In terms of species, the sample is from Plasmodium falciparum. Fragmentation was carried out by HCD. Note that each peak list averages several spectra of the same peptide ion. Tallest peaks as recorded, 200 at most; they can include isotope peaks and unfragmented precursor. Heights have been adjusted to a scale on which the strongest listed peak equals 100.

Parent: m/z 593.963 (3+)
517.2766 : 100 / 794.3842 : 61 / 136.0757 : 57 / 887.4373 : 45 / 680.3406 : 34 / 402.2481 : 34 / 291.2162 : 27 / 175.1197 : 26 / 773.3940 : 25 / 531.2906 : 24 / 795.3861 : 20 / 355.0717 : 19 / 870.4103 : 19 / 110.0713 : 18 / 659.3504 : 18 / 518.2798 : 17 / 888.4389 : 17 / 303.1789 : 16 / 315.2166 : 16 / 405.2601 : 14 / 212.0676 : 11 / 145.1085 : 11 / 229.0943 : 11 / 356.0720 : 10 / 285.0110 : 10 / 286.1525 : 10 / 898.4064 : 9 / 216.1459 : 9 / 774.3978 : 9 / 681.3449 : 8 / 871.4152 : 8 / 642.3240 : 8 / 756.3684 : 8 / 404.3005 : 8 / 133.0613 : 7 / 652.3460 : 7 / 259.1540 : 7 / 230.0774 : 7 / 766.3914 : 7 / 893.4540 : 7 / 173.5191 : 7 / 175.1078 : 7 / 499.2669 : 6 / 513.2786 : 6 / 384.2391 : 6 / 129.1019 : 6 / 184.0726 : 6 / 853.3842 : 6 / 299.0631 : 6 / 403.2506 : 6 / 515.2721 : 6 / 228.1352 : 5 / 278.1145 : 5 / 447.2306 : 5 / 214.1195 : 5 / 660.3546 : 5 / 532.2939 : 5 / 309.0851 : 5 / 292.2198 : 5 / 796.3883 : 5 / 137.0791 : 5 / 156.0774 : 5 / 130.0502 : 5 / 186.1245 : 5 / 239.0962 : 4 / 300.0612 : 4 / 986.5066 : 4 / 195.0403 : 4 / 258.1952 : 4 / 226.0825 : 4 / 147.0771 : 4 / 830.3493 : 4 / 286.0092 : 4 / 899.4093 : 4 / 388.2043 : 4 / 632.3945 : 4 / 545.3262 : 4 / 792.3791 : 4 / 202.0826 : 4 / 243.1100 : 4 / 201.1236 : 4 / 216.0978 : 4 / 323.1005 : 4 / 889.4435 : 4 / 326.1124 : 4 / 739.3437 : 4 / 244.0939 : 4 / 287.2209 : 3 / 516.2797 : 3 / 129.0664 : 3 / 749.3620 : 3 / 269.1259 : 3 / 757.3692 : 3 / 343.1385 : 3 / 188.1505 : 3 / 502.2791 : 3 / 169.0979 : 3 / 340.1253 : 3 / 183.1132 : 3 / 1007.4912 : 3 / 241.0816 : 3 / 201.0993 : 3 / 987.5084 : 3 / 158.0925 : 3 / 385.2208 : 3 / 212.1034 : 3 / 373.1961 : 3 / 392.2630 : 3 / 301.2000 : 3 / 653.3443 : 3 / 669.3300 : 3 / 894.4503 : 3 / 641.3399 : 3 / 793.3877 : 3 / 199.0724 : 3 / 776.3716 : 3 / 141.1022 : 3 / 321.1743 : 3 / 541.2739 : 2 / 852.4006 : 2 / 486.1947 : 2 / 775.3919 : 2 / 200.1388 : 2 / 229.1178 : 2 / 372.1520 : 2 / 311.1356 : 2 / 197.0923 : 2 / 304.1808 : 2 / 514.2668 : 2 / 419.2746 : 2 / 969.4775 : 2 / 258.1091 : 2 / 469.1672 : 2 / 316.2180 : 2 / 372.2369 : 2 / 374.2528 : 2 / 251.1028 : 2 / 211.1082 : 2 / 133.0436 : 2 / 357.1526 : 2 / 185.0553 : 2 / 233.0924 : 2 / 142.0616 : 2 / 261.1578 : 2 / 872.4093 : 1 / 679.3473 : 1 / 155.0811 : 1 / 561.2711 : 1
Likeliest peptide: (itraq4)-AVSDYNVNNQEVQR
Probability correct: 99%
Other possibilities: none
PTMs: an iTRAQ 4-plex tag on the N-terminus; Calculated mass: 1778.8669 Da; Intensity explained: 67%; Stretches of unproven order: E11-V12
Fragment matches: 517.2766 b4 | 794.3842 b6 | 136.0757 immonium Y | 887.4373 y7 | 680.3406 b5 | 402.2481 b3 | 175.1197 y1 | 773.3940 y6 | 531.2906 y4 | 795.3861 b6 iso1 | 870.4103 y7-NH3 | 659.3504 y5 | 518.2798 b4 iso1 | 888.4389 y7 iso1 | 303.1789 y2 | 315.2166 b2 | 145.1085 tag ion | 229.0943 internal NN | 286.1525 y2-NH3 | 216.1459 b1 | 774.3978 y6 iso1 | 681.3449 b5 iso1 | 871.4152 y7-NH3 iso1 | 642.3240 y5-NH3 | 756.3684 y6-NH3 | 652.3460 a5 | 766.3914 a6 | 893.4540 b7 | 499.2669 b4-H2O | 513.2786 y4-H2O | 384.2391 b3-H2O | 403.2506 b3 iso1 | 228.1352 internal VQ | 278.1145 internal YN | 214.1195 internal NV | 660.3546 y5 iso1 | 532.2939 y4 iso1 | 796.3883 b6 iso2 | 137.0791 immonium Y iso1 | 186.1245 internal NV-CO | 986.5066 y8 | 243.1100 internal NQ | 201.1236 internal EV-CO | 889.4435 y7 iso2 | 287.2209 a2 | 757.3692 y6-NH3 iso1 | 188.1505 a1 | 1007.4912 b8 | 201.0993 internal NN-CO | 987.5084 y8 iso1 | 158.0925 y1-NH3 | 385.2208 y3-NH3 | 653.3443 a5 iso1 | 894.4503 b7 iso1 | 641.3399 y5-H2O | 776.3716 b6-H2O | 321.1743 y5-H2O²⁺ | 486.1947 internal NNQE | 775.3919 y6 iso2 | 200.1388 internal VQ-CO | 229.1178 internal EV | 372.1520 internal NQE | 304.1808 y2 iso1 | 514.2668 y4-NH3 | 969.4775 y8-NH3 | 258.1091 internal QE | 316.2180 b2 iso1 | 374.2528 a3 | 211.1082 internal EV-H2O | 357.1526 internal NNQ | 872.4093 y7-NH3 iso2